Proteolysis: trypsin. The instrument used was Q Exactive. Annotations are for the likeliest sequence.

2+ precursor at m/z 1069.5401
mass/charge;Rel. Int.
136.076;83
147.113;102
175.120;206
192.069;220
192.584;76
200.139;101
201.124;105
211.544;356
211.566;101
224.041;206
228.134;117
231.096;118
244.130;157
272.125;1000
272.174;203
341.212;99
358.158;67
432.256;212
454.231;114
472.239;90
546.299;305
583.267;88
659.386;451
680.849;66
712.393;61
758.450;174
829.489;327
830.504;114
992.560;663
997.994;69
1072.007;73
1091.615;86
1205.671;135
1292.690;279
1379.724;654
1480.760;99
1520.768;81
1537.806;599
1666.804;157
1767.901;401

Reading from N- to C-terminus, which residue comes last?
Arginine, symbol R.

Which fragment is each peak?
272.125 b3, 992.560 y9, 1379.724 y13, 1537.806 y15, 659.386 y6, 1767.901 y17, 829.489 y8, 546.299 y5, 1292.690 y12, 432.256 y4, 175.120 y1, 758.450 y7, 244.130 a3, 1205.671 y11, 231.096 internal-TE, 228.134 internal-IN, 454.231 b5-H2O, 201.124 internal-VT, 200.139 internal-IN-CO, 1480.760 y14, 472.239 b5, 583.267 b6-H2O, 1091.615 y10, 136.076 imm(Y), 1520.768 y15-NH3

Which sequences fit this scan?
DGVVTEGTSSNVYAVINGTVR (prob. 99%)

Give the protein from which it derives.
D-alanine aminotransferase (dat, O07597), residues 171 to 191.

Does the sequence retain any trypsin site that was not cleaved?
None present.

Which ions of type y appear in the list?
y1, y4, y5, y6, y7, y8, y9, y10, y11, y12, y13, y14, y15 and y17.

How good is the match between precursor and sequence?
Computed m/z 1069.5398, giving +0.2 ppm error.